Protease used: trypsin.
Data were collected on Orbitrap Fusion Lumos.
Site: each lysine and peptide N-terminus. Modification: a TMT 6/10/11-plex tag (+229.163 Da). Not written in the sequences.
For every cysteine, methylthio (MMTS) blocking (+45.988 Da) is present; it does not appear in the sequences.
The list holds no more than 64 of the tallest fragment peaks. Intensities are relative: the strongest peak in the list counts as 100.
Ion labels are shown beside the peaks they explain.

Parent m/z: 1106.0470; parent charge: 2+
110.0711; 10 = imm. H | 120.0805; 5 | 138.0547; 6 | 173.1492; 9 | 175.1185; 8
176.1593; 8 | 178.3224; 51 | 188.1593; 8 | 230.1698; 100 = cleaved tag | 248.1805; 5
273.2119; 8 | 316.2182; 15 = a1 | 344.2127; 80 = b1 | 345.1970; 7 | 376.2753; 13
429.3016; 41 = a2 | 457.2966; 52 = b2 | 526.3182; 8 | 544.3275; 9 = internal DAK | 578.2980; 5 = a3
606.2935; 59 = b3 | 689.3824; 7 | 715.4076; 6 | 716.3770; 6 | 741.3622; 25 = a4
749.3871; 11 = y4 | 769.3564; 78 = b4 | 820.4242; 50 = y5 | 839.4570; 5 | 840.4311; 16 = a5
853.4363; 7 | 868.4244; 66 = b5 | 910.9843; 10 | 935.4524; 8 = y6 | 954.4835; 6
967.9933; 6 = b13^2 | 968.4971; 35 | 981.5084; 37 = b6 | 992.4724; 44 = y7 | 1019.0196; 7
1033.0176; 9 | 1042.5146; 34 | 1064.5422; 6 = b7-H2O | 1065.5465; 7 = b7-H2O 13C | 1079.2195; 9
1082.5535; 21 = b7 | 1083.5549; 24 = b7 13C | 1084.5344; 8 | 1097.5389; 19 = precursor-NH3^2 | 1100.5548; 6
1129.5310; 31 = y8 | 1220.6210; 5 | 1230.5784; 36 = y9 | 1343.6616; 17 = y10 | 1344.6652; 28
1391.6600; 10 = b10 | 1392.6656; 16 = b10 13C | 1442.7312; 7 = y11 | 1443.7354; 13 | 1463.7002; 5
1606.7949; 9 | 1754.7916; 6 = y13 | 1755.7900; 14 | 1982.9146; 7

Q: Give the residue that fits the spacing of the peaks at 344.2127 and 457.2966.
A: Difference 113.0839, in line with leucine or isoleucine (L/I) (residue mass 113.0841).

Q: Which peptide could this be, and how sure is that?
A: NICYVITHGDAKDQ(deam)E
Match confidence: 95%

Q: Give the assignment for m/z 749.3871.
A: m/z 749.3871 is assigned as y4, that is, the last 4 residues (KDQE), charge 1+.

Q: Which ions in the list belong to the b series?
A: b1, b2, b3, b4, b5, b6, b7, b10 and b13.